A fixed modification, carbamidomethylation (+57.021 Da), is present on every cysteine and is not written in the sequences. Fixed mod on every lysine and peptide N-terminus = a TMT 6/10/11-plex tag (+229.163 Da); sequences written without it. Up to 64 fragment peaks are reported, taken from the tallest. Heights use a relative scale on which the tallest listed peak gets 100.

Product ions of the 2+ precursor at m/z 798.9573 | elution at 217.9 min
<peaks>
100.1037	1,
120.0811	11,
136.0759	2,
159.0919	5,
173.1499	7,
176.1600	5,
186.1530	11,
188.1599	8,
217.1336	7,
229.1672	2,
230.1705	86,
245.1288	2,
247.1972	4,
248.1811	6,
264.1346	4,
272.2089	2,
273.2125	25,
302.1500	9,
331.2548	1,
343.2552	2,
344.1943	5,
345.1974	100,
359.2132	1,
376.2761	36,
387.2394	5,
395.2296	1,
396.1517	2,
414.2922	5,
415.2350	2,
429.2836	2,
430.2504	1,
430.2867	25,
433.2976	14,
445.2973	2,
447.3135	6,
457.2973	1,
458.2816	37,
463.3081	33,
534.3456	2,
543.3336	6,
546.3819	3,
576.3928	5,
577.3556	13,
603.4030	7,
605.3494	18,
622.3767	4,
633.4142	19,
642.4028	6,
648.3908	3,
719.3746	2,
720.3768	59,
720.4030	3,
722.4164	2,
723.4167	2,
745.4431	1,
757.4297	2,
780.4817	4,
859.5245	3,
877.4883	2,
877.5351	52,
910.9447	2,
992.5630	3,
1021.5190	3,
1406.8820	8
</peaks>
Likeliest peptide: DLFDPFGLSK
Certainty: firm
Modified residues: only the fixed ones; Elemental formula: C70[13C]8H119N13[15N]2O20; Monoisotopic mass: 1595.8965 Da; Error: +2.2 ppm; Explained intensity: 74%; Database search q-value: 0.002; Protein's organism: Emiliania huxleyi
Peaks accounted for:
376.2761,y1
463.3081,y2
576.3928,y3
633.4142,y4
780.4817,y5
877.5351,y6
992.5630,y7
345.1974,b1
458.2816,b2
605.3494,b3
720.3768,b4
1021.5190,b7
445.2973,y2-H2O
859.5245,y6-H2O
430.2867,a2
577.3556,a3
217.1336,int. PF-CO
245.1288,int. PF
302.1500,int. PFG
415.2350,int. PFGL
120.0811,Imm-F
230.1705,intact tag

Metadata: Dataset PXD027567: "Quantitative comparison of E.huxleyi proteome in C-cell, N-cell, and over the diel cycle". Sample source (organism): Emiliania huxleyi. Digestion: trypsin. Which instrument and fragmentation? Q Exactive HF and HCD.